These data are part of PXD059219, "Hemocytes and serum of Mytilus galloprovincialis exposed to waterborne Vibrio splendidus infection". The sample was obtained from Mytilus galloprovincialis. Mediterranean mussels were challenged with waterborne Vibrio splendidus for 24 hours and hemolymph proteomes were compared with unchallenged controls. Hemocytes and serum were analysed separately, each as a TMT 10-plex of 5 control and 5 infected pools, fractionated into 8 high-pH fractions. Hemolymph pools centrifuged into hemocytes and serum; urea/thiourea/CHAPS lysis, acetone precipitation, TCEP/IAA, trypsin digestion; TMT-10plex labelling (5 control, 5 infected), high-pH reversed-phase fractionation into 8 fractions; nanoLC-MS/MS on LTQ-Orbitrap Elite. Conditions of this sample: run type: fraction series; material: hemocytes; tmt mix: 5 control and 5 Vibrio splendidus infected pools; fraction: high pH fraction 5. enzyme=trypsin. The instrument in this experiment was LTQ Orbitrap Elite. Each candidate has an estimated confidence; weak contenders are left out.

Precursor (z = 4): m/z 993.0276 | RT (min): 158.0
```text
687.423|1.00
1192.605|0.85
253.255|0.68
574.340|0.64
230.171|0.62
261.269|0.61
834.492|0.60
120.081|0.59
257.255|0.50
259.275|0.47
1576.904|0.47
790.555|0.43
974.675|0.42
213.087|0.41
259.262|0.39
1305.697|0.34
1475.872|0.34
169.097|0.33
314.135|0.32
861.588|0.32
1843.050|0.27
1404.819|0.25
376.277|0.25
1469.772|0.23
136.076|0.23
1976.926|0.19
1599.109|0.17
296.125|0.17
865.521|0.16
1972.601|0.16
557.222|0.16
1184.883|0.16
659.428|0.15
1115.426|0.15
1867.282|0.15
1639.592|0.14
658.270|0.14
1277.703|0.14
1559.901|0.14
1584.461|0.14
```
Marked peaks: 376.277 (y1) | 790.555 (y3) | 861.588 (y4) | 974.675 (y5) | 1404.819 (y8) | 1475.872 (y9) | 1576.904 (y10) | 574.340 (b3) | 687.423 (b4) | 834.492 (b5) | 1192.605 (b8) | 1305.697 (b9) | 1559.901 (y10-NH3) | 659.428 (a4) | 169.097 (internal PA) | 213.087 (internal PD) | 296.125 (internal PDT-H2O) | 314.135 (internal PDT) | 557.222 (internal PDTAGD) | 120.081 (F immonium) | 136.076 (Y immonium) | 230.171 (whole tag)
Candidate: K[+229.1629]SELFQDDLYPDTAGDTPAVTADEWLAGK[+229.1629]K[+229.1629], 0.85
PTMs: a TMT 6/10/11-plex tag on K1, a TMT 6/10/11-plex tag on K29 and a TMT 6/10/11-plex tag on K30; Explained intensity: 65%; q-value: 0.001; Residues the ladder does not order: K1-E3, Q6-D8, Y10-V20, D23-W25, G28-K29